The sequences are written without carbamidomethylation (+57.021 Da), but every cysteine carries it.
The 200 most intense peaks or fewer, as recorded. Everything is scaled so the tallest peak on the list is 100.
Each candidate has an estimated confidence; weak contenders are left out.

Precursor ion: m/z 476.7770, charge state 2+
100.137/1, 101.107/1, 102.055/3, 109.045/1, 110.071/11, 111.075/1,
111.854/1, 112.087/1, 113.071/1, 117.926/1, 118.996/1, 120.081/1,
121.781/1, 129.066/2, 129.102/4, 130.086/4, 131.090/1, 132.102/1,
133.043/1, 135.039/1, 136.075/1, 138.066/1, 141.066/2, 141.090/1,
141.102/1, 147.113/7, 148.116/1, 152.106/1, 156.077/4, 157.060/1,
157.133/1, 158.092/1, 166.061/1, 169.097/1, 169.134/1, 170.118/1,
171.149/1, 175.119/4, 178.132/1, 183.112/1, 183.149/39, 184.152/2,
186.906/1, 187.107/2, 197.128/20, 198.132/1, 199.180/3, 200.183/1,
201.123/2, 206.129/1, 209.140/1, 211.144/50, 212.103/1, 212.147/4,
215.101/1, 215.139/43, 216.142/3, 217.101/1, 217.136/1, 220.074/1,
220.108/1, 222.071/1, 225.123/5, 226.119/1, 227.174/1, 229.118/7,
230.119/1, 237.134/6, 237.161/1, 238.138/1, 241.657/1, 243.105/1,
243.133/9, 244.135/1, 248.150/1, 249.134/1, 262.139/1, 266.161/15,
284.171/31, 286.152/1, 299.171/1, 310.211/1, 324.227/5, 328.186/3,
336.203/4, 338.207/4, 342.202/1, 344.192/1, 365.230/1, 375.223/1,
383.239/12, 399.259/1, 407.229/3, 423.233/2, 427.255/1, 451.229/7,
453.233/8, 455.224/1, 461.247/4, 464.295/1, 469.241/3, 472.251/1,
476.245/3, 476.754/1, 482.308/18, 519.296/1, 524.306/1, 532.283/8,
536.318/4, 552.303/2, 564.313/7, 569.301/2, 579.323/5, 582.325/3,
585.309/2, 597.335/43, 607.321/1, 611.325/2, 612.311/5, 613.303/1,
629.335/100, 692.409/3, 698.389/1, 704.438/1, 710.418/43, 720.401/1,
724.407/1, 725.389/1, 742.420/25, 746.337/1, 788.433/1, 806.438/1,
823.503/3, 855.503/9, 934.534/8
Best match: ELLDVVHK
Match probability: 99%
Formula: C43H73N11O13; Mass error: +0.5 ppm; Intensity explained: 48%; Observed mass: 951.539 Da; Order taken from the database: none
Peak assignments: 597.335: y(5), 710.418: y(6), 215.139: a(2), 284.171: y(2), 482.308: y(4), 266.161: y(2)-H2O, 383.239: y(3), 110.071: immonium H, 243.133: b(2), 453.233: b(4)-H2O, 451.229: int. DVVH, 147.113: y(1), 229.118: int. LD, 237.134: int. VH, 225.123: b(2)-H2O, 579.323: y(5)-H2O, 338.207: b(3)-H2O, 336.203: int. VVH, 130.086: y(1)-NH3, 129.102: y(1)-H2O, 823.503: y(7), 216.142: a(2) 13C, 328.186: int. LDV, 692.409: y(6)-H2O, 199.180: int. LL-CO, 102.055: a(1), 201.123: int. LD-CO, 552.303: b(5)-H2O, 187.107: int. DV-CO, 365.230: y(3)-H2O, 299.171: y(5)++, 227.174: int. LL, 215.101: int. DV, 209.140: int. VH-CO, 464.295: y(4)-H2O, 427.255: int. LDVV, 244.135: b(2) 13C, 342.202: int. LLD, 806.438: b(7), 788.433: b(7)-H2O, 230.119: int. LD 13C, 111.075: immonium H 13C, 238.138: int. VH 13C, 148.116: y(1) 13C, 101.107: immonium K, 200.183: int. LL-CO 13C, 241.657: y(4)++, 131.090: y(1)-NH3 13C

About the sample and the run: Proteins were digested with trypsin. The mass spectrometer was Orbitrap Fusion Lumos.